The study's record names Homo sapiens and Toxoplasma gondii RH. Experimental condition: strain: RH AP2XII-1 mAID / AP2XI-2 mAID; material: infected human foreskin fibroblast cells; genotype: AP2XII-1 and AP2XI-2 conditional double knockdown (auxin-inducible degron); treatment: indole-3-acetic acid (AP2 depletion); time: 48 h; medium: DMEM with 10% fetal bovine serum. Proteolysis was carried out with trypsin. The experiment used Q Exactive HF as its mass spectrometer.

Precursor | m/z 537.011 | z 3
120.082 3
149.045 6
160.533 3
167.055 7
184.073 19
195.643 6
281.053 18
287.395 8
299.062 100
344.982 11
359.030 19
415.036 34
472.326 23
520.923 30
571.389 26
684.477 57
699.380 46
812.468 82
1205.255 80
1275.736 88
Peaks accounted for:
mz,ion
472.326,y4+
571.389,y5+
684.477,y6+
699.380,b7+
812.468,b8+
Plausible peptides: {"RSPSLSALLLVLLAR": "90%"}
Cleavages seen: 5 of 14
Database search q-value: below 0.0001
Observed mass: 1608.011 Da